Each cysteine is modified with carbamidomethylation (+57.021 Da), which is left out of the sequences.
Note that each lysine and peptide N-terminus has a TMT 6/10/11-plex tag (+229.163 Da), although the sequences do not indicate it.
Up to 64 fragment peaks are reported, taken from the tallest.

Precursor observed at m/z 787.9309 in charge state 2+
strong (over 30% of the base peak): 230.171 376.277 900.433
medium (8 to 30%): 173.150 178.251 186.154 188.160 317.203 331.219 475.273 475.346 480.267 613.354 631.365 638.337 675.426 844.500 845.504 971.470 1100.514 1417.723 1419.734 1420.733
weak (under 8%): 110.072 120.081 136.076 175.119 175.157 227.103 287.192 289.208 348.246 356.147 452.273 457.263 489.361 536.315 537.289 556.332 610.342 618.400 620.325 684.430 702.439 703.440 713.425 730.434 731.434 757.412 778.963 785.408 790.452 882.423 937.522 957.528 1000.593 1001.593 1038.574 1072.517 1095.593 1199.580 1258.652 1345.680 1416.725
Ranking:
* SYGTFDAEVK: firm, 99%
Formula: C66[13C]8H113N13[15N]2O22
Monoisotopic mass: 1573.8394 Da
Mass error: +5.0 ppm
Explained intensity: 60%
Cleavages seen: 9 of 9
Measured neutral mass: 1573.847 Da
Cleavage: one end was not made by the enzyme
Ion assignments: y1 = 376.277 | y2 = 475.346 | y4 = 675.426 | y5 = 790.452 | y6 = 937.522 | y7 = 1038.574 | y8 = 1095.593 | y9 = 1258.652 | b1 = 317.203 | b2 = 480.267 | b3 = 537.289 | b4 = 638.337 | b5 = 785.408 | b6 = 900.433 | b7 = 971.470 | b8 = 1100.514 | b9 = 1199.580 | b4-H2O = 620.325 | b6-H2O = 882.423 | a1 = 289.208 | a2 = 452.273 | a4 = 610.342 | a5 = 757.412 | a8 = 1072.517 | F immonium = 120.081 | Y immonium = 136.076 | tag ion = 230.171

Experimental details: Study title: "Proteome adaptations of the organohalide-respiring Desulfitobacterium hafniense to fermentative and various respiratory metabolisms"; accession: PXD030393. The sample was taken from Desulfitobacterium hafniense DCB-2. Sample details: strain: DCB-2; material: cells; extract: OFF-Gel peptide fraction; fraction: 02. The peptides come from proteins digested with trypsin. Setup: Orbitrap Fusion Lumos, HCD.